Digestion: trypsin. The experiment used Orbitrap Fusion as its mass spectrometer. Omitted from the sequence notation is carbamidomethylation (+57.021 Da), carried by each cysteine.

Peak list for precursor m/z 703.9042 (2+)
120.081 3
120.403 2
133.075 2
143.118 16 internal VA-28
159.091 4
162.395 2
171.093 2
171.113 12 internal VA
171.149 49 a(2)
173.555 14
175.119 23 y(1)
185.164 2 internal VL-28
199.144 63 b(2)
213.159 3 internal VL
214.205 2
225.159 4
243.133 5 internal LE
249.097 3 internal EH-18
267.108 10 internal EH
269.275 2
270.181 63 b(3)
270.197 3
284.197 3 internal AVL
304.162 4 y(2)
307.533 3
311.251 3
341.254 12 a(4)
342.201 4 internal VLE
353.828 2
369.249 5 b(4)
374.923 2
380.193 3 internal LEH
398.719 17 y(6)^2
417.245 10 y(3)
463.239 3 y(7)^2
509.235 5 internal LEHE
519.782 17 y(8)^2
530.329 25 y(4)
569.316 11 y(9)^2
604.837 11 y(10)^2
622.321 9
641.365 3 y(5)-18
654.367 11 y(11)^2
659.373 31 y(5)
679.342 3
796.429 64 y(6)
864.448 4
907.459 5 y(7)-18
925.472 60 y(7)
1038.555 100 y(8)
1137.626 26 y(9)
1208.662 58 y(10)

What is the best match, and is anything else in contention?
VVAVLEHELIER
Reliability: high, 99%

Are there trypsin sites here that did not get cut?
None present.

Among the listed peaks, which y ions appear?
y1, y2, y3, y4, y5, y6, y7, y8, y9, y10 and y11.

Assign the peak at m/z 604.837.
The peak at m/z 604.837 belongs to y(10)^2, i.e. the last 10 residues (AVLEHELIER), charge 2+.